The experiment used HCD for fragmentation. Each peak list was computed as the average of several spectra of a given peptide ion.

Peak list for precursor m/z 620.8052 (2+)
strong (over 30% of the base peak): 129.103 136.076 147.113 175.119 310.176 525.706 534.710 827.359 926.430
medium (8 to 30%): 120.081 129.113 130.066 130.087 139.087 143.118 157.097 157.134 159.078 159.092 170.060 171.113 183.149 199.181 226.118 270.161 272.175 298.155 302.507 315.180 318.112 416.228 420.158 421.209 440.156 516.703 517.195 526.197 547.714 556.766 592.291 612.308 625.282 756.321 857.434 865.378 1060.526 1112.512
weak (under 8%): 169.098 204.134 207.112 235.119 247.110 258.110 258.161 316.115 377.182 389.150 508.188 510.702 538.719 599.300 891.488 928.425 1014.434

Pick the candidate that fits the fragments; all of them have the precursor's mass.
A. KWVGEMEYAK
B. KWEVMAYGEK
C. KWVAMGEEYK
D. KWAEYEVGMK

C, KWVAMGEEYK. b and y ions matched in the spectrum: 6 for A, 5 for B, 8 for C and 5 for D.

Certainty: 99%
Labelled peaks: 147.11 is y1, 310.18 is y2, 625.28 is y5, 756.32 is y6, 827.36 is y7, 926.43 is y8, 1112.51 is y9, 315.18 is b2, 129.10 is y1-H2O, 130.09 is y1-NH3, 421.21 is y3-H2O, 298.16 is b2-NH3, 599.30 is b5-NH3, 316.12 is internal GEE, 318.11 is internal MGE, 389.15 is internal AMGE, 136.08 is immonium Y, 159.09 is immonium W